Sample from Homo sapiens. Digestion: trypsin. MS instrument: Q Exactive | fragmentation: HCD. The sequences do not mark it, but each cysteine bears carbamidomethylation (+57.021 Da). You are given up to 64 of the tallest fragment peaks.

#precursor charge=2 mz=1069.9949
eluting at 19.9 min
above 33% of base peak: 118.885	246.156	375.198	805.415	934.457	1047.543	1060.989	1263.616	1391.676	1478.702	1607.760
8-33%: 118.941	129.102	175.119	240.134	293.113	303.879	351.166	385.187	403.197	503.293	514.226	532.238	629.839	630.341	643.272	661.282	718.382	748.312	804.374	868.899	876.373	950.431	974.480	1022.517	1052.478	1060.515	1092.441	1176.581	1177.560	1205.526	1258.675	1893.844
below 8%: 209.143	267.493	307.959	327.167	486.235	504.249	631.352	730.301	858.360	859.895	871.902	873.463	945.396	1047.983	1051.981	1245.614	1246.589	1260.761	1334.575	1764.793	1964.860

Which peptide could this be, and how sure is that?
(-17.03)-QKYEESQSELESSQKEAR
How sure: 99%

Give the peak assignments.
175.119 [y1+], 240.134 [b2+], 246.156 [y2+], 293.113 [int YE], 375.198 [y3+], 385.187 [b3-H2O+], 403.197 [b3+], 503.293 [y4+], 514.226 [b4-H2O+], 532.238 [b4+], 631.352 [y5+], 643.272 [b5-H2O+], 661.282 [b5+], 718.382 [y6+], 730.301 [b6-H2O+], 748.312 [b6+], 804.374 [y14++], 805.415 [y7+], 858.360 [b7-H2O+], 859.895 [y15-H2O++], 868.899 [y15++], 876.373 [b7+], 934.457 [y8+], 945.396 [b8-H2O+], 950.431 [y16++], 1047.543 [y9+], 1060.989 [precursor-H2O++], 1092.441 [b9+], 1176.581 [y10+], 1205.526 [b10+], 1245.614 [y11-H2O+], 1246.589 [y11-NH3+], 1263.616 [y11+], 1334.575 [b11+], 1391.676 [y12+], 1478.702 [y13+], 1607.760 [y14+], 1764.793 [b15+], 1893.844 [b16+], 1964.860 [b17+]

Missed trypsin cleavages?
After K2 and K15; 2 in total.